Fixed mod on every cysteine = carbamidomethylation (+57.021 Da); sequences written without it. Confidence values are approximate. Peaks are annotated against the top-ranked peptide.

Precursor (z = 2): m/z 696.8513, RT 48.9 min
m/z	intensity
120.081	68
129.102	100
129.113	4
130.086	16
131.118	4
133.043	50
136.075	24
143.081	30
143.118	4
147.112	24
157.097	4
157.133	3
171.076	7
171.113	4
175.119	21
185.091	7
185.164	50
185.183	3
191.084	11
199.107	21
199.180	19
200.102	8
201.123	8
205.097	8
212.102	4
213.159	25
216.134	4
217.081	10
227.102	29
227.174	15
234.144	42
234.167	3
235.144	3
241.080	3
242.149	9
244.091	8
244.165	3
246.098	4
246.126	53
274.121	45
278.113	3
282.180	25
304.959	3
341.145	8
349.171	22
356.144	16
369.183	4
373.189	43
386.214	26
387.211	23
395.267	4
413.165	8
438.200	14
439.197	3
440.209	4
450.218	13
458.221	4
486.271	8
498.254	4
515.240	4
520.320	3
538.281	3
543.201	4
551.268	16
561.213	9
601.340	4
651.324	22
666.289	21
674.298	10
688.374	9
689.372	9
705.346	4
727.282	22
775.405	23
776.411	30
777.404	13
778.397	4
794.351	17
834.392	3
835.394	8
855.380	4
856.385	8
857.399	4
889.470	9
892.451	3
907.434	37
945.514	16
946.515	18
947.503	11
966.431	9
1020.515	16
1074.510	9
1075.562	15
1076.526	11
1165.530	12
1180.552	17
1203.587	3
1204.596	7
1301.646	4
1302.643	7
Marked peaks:
147.11 y1
234.14 y2
349.17 y3
450.22 y4
551.27 y5
666.29 y6
794.35 y7
907.43 y8
1020.52 y9
1180.55 y10
213.16 b2
373.19 b3
486.27 b4
129.10 y1-H2O
130.09 y1-NH3
216.13 y2-H2O
185.16 a2
458.22 int(IQDT)
133.04 immonium C(cam)
Best hit: VLCIIQDTTN(deam)SK (secure)
Mods: deamidation on N10; Chemical formula: C58H101N15O22S; Matched intensity: 36%; Backbone bonds with an ion: 10 of 11; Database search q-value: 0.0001; Source protein: Ubiquitin carboxyl-terminal hydrolase 47 (Usp47, Q8BY87); Location: 43-54; Organism: Mus musculus; Precursor neutral mass: 1391.688 Da; Order not shown by the fragments: V1-L2

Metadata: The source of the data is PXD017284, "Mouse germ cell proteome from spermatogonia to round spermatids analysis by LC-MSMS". The origin of the sample is Mus musculus. Sample conditions: material: male germ cells; fraction: fraction 2. The peptides come from proteins digested with trypsin. Which instrument and fragmentation? Q Exactive HF and HCD.